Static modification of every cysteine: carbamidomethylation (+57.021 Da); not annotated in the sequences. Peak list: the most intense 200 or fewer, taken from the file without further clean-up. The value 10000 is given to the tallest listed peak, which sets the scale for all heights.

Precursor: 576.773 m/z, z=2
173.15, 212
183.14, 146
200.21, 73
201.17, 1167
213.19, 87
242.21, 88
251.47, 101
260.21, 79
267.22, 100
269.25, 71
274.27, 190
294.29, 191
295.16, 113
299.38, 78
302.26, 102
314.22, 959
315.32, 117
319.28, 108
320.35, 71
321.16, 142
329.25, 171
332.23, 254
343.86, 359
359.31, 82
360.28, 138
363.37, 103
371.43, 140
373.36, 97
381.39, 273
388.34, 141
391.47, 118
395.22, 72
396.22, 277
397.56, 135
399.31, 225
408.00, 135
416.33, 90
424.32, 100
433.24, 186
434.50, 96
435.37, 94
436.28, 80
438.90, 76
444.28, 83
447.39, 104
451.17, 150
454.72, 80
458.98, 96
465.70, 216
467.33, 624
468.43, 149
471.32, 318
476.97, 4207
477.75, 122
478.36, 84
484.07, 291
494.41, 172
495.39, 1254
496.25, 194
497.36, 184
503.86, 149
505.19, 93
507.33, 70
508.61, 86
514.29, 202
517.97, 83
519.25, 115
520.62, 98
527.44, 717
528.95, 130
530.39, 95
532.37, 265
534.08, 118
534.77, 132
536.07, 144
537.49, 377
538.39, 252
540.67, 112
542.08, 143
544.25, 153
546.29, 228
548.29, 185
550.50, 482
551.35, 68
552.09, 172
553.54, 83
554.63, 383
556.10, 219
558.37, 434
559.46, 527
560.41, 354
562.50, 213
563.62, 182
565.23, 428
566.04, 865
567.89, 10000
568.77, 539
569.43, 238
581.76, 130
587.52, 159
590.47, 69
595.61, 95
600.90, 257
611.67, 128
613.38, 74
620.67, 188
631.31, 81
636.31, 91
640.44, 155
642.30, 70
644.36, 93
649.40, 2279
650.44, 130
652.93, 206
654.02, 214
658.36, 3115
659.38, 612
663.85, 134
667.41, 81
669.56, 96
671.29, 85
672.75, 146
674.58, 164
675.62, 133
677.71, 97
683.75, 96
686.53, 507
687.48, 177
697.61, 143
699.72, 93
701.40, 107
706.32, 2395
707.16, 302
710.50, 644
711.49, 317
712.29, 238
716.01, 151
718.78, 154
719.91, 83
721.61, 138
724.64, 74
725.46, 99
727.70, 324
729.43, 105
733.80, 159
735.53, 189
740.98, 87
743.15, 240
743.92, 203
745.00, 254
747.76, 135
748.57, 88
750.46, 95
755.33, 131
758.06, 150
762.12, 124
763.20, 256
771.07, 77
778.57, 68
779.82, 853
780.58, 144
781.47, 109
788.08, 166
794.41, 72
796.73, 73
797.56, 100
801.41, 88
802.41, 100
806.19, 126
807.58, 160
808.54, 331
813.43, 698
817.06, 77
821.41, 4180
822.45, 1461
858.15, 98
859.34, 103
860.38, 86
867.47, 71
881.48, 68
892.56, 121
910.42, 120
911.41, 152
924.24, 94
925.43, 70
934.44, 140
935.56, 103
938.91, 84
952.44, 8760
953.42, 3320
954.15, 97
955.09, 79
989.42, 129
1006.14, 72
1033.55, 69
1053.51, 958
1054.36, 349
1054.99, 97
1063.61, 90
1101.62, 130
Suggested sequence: VTMYYNSFK
P(correct): 99%
Modified residues: none; Calculated monoisotopic mass: 1151.5321 Da; Share of listed intensity explained: 55%; Cleavages seen: 6 of 8; Measured neutral mass: 1151.531 Da
Ion assignments: 567.89 parent-H2O^2, 952.44 y7, 476.97 y7^2, 821.41 y6, 953.42 y7 13C, 658.36 y5, 822.45 y6 13C, 495.39 y4, 201.17 b2, 314.22 b3-H2O, 1053.51 y8, 527.44 y8^2, 659.38 y5 13C, 1054.36 y8 13C, 381.39 y3, 332.23 b3, 173.15 a2, 496.25 y4 13C

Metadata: The sample analysed here came from Magallana gigas. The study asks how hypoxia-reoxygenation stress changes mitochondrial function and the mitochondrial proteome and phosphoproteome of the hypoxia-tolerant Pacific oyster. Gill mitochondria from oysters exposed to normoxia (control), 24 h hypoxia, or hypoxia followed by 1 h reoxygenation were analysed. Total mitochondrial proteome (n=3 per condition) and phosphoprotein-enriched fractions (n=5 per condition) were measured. The sample: material: gill mitochondria; extract: phosphoprotein-enriched mitochondrial proteins. Proteins were digested with trypsin. Fragment masses are of low resolution, good to about 0.5 m/z.